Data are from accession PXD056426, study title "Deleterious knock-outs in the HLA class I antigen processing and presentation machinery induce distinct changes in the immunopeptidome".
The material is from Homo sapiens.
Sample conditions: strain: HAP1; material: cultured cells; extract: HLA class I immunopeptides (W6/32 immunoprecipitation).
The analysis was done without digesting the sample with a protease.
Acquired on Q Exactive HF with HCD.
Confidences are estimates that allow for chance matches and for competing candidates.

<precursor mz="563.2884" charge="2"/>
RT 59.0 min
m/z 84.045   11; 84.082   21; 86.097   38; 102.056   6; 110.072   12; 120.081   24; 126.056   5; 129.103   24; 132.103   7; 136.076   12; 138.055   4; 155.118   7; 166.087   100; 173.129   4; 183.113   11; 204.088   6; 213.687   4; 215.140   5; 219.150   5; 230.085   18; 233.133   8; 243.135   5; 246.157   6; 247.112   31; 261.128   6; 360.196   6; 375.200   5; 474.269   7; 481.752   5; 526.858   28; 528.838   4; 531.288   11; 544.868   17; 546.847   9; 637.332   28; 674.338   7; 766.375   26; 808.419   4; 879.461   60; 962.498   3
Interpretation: VM(ox)LEYVERA (very strong)
Modified residues: oxidation on M2 | Elemental formula: C49H80N12O16S | Calculated mass: 1124.5536 Da | Mass error: +7.7 ppm | Cleavages seen: 6 of 8 | Neutral mass: 1124.562 Da | Residues the ladder does not order: V1-M2, R8-A9
Peak identities:
- 879.461: y7
- 86.097: imm L/I
- 247.112: b2
- 637.332: y5
- 766.375: y6
- 136.076: imm Y
- 183.113: b2-CH4SO
- 531.288: parent-CH4SO²⁺
- 84.045: imm E-H2O
- 474.269: y4
- 246.157: y2
- 102.056: imm E
- 360.196: b3
- 375.200: y3
- 962.498: y8-CH4SO